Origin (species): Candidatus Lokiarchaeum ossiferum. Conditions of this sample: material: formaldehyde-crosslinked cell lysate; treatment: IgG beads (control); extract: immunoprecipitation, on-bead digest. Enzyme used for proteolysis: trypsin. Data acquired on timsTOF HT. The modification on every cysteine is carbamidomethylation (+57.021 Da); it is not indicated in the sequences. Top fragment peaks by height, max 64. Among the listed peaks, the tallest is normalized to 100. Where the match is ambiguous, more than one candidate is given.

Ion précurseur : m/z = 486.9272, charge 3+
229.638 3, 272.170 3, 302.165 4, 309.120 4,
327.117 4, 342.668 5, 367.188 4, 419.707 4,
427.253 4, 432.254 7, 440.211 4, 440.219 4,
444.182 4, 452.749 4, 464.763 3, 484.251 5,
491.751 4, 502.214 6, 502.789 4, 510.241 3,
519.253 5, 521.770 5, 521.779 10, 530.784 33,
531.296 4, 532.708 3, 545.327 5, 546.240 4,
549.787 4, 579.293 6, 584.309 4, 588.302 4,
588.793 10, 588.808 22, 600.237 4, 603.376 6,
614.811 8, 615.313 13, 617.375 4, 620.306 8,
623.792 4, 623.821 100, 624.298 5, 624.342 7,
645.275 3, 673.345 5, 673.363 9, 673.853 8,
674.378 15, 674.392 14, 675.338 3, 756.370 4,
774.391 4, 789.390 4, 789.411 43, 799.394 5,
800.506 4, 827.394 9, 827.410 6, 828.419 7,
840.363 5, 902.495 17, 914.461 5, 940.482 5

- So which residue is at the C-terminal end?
  That is lysine (K).

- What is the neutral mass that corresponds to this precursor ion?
  1457.760 Da, found by subtracting 1.00728 from the m/z and multiplying the difference by 3.

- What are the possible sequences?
  LVADGTIDELREK
Assignment confidence: very strong

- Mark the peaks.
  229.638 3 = unassigned, 272.170 3 = unassigned, 302.165 4 = unassigned, 309.120 4 = unassigned,
327.117 4 = unassigned, 342.668 5 = unassigned, 367.188 4 = unassigned, 419.707 4 = unassigned,
427.253 4 = unassigned, 432.254 7 = y3, 440.211 4 = unassigned, 440.219 4 = unassigned,
444.182 4 = unassigned, 452.749 4 = unassigned, 464.763 3 = unassigned, 484.251 5 = unassigned,
491.751 4 = unassigned, 502.214 6 = unassigned, 502.789 4 = unassigned, 510.241 3 = unassigned,
519.253 5 = unassigned, 521.770 5 = unassigned, 521.779 10 = y9-H2O^2+, 530.784 33 = y9^2+,
531.296 4 = unassigned, 532.708 3 = unassigned, 545.327 5 = unassigned, 546.240 4 = unassigned,
549.787 4 = unassigned, 579.293 6 = y10-H2O^2+, 584.309 4 = unassigned, 588.302 4 = y10^2+,
588.793 10 = unassigned, 588.808 22 = unassigned, 600.237 4 = unassigned, 603.376 6 = unassigned,
614.811 8 = y11-H2O^2+, 615.313 13 = y11-NH3^2+, 617.375 4 = unassigned, 620.306 8 = unassigned,
623.792 4 = unassigned, 623.821 100 = y11^2+, 624.298 5 = unassigned, 624.342 7 = unassigned,
645.275 3 = unassigned, 673.345 5 = y12^2+, 673.363 9 = unassigned, 673.853 8 = unassigned,
674.378 15 = y5, 674.392 14 = unassigned, 675.338 3 = unassigned, 756.370 4 = unassigned,
774.391 4 = unassigned, 789.390 4 = unassigned, 789.411 43 = y6, 799.394 5 = unassigned,
800.506 4 = unassigned, 827.394 9 = unassigned, 827.410 6 = unassigned, 828.419 7 = unassigned,
840.363 5 = unassigned, 902.495 17 = y7, 914.461 5 = b9, 940.482 5 = unassigned

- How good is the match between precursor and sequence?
  Theoretical m/z 486.9315; mass error -8.8 ppm.

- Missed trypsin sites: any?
  The missed-cleavage count is 1, with no cut after R11.

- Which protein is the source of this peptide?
  Trehalose/maltose import ATP-binding protein MalK (NEF87_000752, A0ABY6HQ13), residues 216 to 228.

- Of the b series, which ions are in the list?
  b9.